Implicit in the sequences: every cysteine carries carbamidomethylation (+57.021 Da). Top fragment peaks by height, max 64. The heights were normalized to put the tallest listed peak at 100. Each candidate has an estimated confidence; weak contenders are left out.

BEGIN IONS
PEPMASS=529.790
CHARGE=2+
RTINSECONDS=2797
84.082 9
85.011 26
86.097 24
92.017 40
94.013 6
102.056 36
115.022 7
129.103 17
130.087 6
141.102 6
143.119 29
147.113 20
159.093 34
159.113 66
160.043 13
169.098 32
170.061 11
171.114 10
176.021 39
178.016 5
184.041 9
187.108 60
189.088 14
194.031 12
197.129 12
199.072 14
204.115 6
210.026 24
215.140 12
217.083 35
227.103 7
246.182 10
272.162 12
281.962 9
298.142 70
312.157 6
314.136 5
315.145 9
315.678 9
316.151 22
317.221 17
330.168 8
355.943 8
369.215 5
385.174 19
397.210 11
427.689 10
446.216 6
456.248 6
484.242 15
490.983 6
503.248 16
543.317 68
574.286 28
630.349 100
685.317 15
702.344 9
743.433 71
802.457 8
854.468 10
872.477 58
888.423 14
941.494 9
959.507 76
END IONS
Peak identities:
84.082	imm K-NH3
86.097	imm L/I
102.056	imm E
129.103	y1-H2O
130.087	y1-NH3
147.113	y1
159.113	a2
169.098	b2-H2O
187.108	b2
189.088	internal SE-CO
199.072	internal SE-H2O
217.083	internal SE
227.103	internal PE
246.182	y2
272.162	y5++
298.142	b3-H2O
312.157	internal SEI-H2O
314.136	internal SPE
315.678	y6++
316.151	b3
317.221	y3
330.168	internal SEI
385.174	internal SPEA
397.210	internal PEAV
543.317	y5
630.349	y6
743.433	y7
854.468	y8-H2O
872.477	y8
941.494	y9-H2O
959.507	y9
Match: VSEISPEAVK
Estimated confidence: very strong
PTMs: none
Calculated monoisotopic mass: 1057.5655 Da
Observed mass: 1057.565 Da
Order not fixed by the main ion series: P6-E7
Likely also present: AVWQAGPSDK (2+, m/z 529.77): b2 171.114, y5 503.248, y6 574.286, y7 702.344, y8 888.423

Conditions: Proteins were subjected to digestion with trypsin. Instrument of acquisition: Q Exactive.